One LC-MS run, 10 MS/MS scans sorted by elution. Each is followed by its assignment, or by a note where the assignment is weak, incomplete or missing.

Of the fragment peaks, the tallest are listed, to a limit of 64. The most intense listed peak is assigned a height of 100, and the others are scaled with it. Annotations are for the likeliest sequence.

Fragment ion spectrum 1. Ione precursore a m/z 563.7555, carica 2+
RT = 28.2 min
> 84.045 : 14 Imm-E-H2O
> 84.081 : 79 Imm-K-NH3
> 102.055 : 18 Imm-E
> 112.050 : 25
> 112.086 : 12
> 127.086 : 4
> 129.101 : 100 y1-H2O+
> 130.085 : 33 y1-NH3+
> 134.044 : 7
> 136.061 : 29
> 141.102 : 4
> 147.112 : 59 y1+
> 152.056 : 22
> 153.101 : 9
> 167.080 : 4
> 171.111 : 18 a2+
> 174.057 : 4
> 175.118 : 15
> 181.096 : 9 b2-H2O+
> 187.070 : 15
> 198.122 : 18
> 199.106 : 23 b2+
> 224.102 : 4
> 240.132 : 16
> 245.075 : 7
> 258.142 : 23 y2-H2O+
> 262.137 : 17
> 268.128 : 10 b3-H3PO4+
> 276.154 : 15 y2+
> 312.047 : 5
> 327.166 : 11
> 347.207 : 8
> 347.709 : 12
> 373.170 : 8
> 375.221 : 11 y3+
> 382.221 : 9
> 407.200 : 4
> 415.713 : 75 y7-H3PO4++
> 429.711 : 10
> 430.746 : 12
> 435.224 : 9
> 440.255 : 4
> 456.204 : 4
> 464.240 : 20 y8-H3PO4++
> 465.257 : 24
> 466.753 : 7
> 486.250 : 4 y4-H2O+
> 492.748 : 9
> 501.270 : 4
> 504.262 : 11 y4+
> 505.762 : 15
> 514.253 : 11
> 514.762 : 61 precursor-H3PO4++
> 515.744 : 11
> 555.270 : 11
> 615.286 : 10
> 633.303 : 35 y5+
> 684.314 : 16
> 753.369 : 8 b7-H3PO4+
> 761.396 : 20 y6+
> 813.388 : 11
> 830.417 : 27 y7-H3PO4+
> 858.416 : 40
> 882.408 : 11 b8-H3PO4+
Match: TPS[Phospho]KEEVEK
Est. probability: 0.99
Alternative assignments: none close
Error: +0.9 ppm; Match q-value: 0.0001

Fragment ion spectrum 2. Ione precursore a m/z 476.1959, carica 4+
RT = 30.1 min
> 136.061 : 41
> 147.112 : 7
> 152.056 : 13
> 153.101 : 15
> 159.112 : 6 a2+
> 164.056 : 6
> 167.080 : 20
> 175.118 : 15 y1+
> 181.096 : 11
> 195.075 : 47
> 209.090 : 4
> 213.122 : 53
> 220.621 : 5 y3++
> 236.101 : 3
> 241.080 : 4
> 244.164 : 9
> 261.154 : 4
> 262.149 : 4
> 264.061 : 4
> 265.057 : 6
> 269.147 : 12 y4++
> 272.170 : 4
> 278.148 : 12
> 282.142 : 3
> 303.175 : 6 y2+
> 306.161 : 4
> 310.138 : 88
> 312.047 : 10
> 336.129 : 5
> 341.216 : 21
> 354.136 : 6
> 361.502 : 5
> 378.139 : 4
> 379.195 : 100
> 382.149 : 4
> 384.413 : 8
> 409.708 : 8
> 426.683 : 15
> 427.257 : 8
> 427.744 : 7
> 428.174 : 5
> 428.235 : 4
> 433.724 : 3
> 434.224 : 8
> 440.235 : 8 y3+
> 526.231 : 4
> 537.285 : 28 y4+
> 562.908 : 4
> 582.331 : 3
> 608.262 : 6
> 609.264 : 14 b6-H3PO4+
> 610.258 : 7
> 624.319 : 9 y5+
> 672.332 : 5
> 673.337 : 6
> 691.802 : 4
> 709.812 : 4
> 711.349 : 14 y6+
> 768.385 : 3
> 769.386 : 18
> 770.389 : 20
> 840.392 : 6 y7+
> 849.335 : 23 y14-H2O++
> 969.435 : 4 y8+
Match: VSEHSS[Phospho]PEEESSPHQR
Est. probability: 0.65
Alternative assignments: VSEHS[Phospho]SPEEESSPHQR (0.20); VS[Phospho]EHSSPEEESSPHQR (0.10)

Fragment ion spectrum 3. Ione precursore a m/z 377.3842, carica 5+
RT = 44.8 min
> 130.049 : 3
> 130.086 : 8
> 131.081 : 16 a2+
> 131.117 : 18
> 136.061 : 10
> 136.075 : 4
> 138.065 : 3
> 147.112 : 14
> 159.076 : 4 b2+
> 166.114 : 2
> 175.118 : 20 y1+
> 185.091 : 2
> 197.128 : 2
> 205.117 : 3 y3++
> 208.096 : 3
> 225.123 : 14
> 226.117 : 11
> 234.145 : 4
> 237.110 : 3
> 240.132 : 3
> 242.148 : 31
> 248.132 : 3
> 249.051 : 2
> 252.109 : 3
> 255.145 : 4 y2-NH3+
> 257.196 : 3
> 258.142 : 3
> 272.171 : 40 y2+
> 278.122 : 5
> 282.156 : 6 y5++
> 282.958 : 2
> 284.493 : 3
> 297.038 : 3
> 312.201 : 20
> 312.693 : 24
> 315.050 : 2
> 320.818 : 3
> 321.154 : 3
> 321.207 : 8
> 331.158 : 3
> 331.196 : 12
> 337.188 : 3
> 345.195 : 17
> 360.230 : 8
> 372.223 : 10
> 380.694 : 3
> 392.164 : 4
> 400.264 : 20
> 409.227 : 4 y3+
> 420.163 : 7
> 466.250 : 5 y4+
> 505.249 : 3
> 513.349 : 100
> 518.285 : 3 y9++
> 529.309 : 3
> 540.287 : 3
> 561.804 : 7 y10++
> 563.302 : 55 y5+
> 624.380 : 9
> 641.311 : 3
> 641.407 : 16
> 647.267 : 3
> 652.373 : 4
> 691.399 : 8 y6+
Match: SAS[Phospho]AHNLSSEKKPGHPR
Est. probability: 0.75
Alternative assignments: S[Phospho]ASAHNLSSEKKPGHPR (0.15); SASAHNLS[Phospho]SEKKPGHPR (0.05)

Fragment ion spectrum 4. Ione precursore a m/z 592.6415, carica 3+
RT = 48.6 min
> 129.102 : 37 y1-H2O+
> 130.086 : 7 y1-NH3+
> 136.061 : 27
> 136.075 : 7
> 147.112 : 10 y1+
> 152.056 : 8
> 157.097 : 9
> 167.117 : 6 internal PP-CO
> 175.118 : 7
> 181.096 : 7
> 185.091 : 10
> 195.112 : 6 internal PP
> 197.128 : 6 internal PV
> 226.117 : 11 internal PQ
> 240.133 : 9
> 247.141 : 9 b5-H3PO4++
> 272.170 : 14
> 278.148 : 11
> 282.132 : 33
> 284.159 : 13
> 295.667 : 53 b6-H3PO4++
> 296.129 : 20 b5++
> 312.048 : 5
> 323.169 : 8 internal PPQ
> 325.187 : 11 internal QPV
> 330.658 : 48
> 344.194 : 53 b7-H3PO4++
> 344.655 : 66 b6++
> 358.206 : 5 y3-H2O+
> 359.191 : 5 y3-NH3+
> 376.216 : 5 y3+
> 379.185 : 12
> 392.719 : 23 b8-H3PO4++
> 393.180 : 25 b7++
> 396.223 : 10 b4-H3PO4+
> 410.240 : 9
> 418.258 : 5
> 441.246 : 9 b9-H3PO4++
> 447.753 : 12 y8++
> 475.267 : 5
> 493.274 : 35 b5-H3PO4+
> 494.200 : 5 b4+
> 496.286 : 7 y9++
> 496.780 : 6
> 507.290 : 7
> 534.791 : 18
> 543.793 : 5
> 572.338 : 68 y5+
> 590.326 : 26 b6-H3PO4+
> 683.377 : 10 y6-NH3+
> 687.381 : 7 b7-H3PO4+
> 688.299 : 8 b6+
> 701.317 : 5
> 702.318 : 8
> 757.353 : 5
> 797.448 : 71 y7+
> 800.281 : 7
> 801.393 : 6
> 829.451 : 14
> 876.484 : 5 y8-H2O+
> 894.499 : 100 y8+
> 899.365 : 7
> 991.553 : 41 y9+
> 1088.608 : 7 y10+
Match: S[Phospho]KTPPPPPPPQPVQTK
Est. probability: 0.60
Alternative assignments: SKT[Phospho]PPPPPPPQPVQTK (0.35)

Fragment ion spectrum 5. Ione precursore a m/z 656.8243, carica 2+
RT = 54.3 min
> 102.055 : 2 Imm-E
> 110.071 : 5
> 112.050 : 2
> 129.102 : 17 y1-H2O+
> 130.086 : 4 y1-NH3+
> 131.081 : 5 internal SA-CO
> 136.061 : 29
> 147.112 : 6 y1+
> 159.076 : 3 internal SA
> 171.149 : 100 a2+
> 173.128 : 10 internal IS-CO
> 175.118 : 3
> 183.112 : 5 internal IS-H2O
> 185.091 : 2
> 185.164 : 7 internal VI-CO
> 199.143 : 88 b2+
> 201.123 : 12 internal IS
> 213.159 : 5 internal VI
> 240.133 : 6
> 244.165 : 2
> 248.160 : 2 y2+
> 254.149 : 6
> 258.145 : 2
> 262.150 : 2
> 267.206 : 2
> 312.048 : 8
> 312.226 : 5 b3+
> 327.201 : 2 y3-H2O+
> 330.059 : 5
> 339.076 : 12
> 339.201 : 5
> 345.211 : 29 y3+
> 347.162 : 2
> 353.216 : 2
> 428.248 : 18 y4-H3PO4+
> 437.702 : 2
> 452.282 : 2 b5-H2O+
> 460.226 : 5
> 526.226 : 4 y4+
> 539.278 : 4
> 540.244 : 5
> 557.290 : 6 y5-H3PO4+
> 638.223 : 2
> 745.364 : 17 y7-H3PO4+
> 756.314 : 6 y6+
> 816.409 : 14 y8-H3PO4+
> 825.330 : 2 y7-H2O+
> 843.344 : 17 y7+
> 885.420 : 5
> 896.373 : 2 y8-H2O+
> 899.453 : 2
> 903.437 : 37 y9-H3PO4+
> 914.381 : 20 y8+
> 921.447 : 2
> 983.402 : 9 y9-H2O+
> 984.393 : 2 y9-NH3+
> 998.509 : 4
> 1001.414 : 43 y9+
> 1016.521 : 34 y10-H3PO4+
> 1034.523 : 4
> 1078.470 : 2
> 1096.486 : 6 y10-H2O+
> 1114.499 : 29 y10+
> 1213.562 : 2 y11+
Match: VVISASTET[Phospho]PTK
Est. probability: 0.99
Alternative assignments: none close
Error: +1.3 ppm; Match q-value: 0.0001

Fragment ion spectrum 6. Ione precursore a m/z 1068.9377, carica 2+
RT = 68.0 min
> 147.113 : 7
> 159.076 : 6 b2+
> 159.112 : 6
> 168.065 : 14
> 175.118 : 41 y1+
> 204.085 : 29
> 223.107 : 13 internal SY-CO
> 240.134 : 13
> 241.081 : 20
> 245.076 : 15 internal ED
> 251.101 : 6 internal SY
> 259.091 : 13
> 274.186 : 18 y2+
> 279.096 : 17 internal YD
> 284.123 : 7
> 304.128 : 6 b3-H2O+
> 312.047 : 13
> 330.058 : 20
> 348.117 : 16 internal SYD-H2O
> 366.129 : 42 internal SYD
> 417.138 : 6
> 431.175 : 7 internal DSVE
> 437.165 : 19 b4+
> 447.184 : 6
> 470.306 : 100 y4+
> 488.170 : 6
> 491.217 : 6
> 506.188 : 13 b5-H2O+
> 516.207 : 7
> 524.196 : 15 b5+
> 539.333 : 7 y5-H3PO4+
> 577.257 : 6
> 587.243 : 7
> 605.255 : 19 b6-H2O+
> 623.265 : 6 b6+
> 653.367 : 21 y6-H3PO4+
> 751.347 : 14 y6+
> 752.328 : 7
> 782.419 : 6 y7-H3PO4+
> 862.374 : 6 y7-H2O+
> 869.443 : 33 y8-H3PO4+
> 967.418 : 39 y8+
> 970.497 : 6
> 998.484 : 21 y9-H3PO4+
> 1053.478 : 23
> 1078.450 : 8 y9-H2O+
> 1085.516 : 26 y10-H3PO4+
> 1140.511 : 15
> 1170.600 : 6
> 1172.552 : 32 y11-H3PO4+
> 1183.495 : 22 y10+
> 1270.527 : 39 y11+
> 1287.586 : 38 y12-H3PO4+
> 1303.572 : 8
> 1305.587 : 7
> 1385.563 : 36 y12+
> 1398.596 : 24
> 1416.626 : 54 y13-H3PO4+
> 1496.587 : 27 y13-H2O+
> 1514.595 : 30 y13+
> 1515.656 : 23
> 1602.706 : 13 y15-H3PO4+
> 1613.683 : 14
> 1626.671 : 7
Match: ASYDSVEDSSESENS[Phospho]PVVR
Est. probability: 0.99
Alternative assignments: none close
Error: +3.6 ppm; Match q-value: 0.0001

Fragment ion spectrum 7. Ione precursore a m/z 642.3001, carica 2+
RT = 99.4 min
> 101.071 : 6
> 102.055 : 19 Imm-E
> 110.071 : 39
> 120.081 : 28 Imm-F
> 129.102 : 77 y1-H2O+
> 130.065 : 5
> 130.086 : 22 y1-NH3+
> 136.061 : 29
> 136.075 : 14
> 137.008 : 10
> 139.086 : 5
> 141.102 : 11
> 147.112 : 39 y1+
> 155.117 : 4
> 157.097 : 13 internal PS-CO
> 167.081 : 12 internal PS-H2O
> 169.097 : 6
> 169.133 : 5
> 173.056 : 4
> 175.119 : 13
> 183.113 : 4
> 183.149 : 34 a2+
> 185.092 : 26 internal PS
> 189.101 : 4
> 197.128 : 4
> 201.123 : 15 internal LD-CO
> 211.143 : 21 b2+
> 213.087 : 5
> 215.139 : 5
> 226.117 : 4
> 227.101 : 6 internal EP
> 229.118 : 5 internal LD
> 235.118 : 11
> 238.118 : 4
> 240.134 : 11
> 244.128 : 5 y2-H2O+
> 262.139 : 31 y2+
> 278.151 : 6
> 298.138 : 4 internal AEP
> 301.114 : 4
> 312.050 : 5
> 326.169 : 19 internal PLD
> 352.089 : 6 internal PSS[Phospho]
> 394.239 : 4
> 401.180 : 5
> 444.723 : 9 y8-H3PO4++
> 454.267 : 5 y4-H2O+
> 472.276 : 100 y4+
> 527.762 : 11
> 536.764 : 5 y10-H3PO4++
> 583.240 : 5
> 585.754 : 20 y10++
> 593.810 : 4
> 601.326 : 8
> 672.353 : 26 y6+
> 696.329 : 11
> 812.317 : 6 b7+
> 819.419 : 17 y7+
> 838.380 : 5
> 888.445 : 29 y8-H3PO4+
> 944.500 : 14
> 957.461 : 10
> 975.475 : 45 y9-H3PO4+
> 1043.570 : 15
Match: LPSS[Phospho]FAEPLDK
Est. probability: 0.95
Alternative assignments: LPS[Phospho]SFAEPLDK (0.05)
Error: +0.8 ppm

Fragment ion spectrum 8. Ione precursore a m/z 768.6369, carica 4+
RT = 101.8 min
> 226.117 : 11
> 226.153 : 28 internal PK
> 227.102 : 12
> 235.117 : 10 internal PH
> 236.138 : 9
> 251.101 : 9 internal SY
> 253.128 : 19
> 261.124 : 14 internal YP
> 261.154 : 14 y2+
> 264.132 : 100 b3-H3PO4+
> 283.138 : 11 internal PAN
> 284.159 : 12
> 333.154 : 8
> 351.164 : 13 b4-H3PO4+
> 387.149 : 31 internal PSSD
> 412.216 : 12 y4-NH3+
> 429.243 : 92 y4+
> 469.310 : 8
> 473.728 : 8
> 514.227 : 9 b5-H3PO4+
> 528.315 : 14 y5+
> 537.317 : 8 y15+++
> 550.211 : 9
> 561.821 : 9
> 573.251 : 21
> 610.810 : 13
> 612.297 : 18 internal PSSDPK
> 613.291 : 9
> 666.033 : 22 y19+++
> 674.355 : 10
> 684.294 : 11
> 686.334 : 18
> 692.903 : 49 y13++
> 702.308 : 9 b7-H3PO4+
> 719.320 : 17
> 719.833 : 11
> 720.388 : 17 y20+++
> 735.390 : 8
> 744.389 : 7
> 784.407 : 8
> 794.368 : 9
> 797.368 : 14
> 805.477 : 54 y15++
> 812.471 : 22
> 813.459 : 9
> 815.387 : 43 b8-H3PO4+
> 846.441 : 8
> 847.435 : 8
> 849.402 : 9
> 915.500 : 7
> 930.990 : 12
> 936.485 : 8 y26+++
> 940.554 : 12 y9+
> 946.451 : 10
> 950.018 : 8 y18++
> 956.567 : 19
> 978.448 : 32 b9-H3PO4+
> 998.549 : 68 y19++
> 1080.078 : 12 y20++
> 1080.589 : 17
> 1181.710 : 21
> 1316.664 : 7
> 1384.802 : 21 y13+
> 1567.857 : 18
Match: S[Phospho]PPSYSTLYPSSDPKPPHLKGQVVPANK
Est. probability: 0.65
Alternative assignments: SPPS[Phospho]YSTLYPSSDPKPPHLKGQVVPANK (0.15); SPPSYS[Phospho]TLYPSSDPKPPHLKGQVVPANK (0.10); SPPSYST[Phospho]LYPSSDPKPPHLKGQVVPANK (0.05)

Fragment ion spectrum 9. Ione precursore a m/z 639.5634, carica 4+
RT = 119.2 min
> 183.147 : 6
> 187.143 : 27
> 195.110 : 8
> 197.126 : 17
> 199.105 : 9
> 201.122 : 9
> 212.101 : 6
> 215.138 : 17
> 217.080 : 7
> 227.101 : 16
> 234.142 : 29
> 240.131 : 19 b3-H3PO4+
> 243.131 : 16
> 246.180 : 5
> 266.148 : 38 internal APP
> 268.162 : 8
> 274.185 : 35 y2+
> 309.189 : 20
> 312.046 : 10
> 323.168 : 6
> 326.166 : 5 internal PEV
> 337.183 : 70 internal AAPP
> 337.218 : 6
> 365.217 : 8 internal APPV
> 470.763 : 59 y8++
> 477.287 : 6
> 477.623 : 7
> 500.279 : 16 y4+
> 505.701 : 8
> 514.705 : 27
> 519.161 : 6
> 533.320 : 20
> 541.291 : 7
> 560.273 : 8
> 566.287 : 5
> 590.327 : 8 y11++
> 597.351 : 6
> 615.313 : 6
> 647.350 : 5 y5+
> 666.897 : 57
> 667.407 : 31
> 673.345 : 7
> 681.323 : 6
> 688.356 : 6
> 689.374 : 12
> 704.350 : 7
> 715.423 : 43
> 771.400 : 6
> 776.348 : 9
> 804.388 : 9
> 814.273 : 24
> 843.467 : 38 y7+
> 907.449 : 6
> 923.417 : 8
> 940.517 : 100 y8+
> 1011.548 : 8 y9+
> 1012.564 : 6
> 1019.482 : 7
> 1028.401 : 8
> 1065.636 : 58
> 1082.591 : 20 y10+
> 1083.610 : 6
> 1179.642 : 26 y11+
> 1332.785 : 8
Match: S[Phospho]VATGPM[Oxidation]TPQAAAPPAAPPVFPEVR
Est. probability: 0.55
Alternative assignments: SVATGPM[Oxidation]T[Phospho]PQAAAPPAAPPVFPEVR (0.25); SVAT[Phospho]GPM[Oxidation]TPQAAAPPAAPPVFPEVR (0.10)

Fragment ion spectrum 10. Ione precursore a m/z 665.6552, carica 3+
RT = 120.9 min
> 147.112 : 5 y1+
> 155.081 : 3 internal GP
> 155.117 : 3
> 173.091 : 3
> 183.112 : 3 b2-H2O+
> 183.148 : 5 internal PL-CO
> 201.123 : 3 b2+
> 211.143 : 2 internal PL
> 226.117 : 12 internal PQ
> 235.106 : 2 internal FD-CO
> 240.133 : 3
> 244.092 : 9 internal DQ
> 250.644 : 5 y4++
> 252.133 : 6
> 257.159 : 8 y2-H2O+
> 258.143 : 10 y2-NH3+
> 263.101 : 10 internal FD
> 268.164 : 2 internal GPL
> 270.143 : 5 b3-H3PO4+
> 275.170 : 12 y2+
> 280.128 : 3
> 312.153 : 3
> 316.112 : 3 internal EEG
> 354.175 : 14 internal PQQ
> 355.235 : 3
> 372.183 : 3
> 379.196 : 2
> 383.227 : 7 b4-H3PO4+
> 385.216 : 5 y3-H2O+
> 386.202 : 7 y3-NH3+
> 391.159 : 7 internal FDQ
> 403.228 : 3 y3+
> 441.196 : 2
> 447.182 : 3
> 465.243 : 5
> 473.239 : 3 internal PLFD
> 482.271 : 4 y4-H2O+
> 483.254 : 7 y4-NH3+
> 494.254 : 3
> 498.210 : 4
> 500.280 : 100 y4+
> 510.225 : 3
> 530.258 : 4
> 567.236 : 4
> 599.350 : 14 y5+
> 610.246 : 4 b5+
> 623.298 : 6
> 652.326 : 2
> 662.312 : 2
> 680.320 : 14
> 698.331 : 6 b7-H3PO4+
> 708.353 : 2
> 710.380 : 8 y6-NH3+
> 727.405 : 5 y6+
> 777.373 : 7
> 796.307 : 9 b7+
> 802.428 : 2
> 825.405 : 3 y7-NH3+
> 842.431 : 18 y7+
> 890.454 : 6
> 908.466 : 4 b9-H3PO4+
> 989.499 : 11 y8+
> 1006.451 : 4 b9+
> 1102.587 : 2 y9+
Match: LSS[Phospho]IEEGPLFDQVPQQK
Est. probability: 0.80
Alternative assignments: LS[Phospho]SIEEGPLFDQVPQQK (0.15)

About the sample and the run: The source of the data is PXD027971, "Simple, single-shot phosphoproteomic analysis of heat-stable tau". Species listed for the study: Macaca mulatta and Rattus norvegicus. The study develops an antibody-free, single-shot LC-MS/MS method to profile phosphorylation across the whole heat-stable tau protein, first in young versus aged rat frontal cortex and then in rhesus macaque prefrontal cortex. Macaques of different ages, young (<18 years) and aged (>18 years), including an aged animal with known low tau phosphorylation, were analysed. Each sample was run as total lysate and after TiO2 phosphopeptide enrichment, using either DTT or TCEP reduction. The digest was prepared with trypsin. Which instrument? Q Exactive.